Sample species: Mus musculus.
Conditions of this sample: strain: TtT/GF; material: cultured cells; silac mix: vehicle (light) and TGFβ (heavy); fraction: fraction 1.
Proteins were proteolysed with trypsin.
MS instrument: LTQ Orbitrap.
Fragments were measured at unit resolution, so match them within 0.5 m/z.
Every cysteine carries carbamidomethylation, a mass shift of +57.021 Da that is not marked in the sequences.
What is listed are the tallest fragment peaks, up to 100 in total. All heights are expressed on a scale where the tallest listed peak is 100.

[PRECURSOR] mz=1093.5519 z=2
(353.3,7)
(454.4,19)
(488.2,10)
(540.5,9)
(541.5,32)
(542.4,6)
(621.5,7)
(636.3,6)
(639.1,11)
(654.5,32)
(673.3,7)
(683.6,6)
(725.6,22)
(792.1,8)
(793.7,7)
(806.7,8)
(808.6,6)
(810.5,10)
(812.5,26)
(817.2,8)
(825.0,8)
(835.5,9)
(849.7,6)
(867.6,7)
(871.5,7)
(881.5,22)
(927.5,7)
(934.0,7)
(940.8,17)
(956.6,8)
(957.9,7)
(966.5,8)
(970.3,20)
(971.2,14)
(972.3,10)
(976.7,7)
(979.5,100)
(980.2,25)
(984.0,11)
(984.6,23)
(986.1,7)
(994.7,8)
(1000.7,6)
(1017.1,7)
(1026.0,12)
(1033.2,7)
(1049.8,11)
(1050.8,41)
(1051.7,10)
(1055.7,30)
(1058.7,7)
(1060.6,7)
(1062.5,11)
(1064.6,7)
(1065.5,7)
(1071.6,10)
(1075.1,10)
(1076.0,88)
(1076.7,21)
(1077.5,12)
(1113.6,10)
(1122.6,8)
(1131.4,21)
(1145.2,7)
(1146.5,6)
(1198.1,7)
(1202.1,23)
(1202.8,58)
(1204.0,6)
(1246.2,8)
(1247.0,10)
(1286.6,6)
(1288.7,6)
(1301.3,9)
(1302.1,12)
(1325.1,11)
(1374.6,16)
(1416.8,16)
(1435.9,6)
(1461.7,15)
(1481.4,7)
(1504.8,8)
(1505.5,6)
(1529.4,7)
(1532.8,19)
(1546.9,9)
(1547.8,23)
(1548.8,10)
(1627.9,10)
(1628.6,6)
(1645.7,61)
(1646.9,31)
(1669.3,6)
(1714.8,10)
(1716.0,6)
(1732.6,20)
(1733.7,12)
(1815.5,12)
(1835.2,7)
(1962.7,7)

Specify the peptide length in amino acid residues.
20 residues in total.

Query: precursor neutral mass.
The value is 2185.089 Da, the product of (m/z − 1.00728) and 2.

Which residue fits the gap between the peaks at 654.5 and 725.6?
The difference is 71.1, which corresponds to alanine (A), residue mass 71.0.

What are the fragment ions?
353.3: y3, 454.4: y4, 541.5: y5, 654.5: y6, 725.6: y7, 812.5: y8, 940.8: y9, 1055.7: y10, 1202.8: y11, 1416.8: y13, 1547.8: y14, 881.5: y16++, 979.5: y18++, 984.6: b9, 1374.6: b12, 1461.7: b13, 1532.8: b14, 1645.7: b15, 636.3: y6-H2O, 621.5: b6-H2O, 867.6: b8-H2O, 966.5: b9-H2O, 1113.6: b10-H2O, 1627.9: b15-H2O, 1714.8: b16-H2O, 956.6: a9, 1504.8: a14, 542.4: y5 iso1, 1204.0: y11 iso1, 1548.8: y14 iso1, 1646.9: b15 iso1

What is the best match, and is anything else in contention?
DIPVTIMDVFDQSALSTEAK[+6.0201]
Certainty: 99%
Alternative assignments: none in contention